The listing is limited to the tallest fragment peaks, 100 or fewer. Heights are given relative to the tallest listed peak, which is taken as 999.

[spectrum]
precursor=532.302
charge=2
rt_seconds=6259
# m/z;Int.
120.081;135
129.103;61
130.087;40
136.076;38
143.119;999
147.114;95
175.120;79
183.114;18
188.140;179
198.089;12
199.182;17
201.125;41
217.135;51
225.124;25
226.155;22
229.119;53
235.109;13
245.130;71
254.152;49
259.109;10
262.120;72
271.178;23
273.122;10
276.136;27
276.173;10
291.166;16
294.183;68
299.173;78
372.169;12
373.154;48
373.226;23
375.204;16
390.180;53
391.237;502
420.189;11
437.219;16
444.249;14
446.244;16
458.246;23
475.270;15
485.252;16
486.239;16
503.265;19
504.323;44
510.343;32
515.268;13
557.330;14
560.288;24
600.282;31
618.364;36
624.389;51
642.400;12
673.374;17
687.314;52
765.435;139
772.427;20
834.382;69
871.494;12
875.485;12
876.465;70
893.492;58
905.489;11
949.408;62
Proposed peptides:
  [Carbamidomethyl]-LQFNIPFK, 90%
Modifications: carbamidomethylation on the N-terminus; Chemical formula: C52H78N12O12; Calculated monoisotopic mass: 1062.5862 Da; Bond coverage: 7 of 7; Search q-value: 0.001; Observed mass: 1062.589 Da
Fragment ions: 147.114 -> y1 +K, 294.183 -> y2 +F, 391.237 -> y3 +P, 504.323 -> y4 +I, 618.364 -> y5 +N, 765.435 -> y6 +F, 893.492 -> y7 +Q, 299.173 -> b2 +[Carbamidomethyl]-LQ, 446.244 -> b3 +F, 560.288 -> b4 +N, 673.374 -> b5 +I, 129.103 -> y1-H2O, 130.087 -> y1-NH3, 276.173 -> y2-H2O, 373.226 -> y3-H2O, 876.465 -> y7-NH3, 143.119 -> a1, 271.178 -> a2, 217.135 -> int PF-CO, 245.130 -> int PF, 262.120 -> int FN, 276.136 -> int QF, 375.204 -> int FNI, 390.180 -> int QFN, 503.265 -> int QFNI, 120.081 -> imm. F

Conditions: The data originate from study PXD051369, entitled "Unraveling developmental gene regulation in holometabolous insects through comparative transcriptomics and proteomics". In terms of species, the sample is from Bombyx mori. The sample: material: whole animal; time: egg, freshly laid (white); stage: egg. Protease for the digest: trypsin. Note that the data were acquired on Orbitrap Exploris 480 with HCD fragmentation.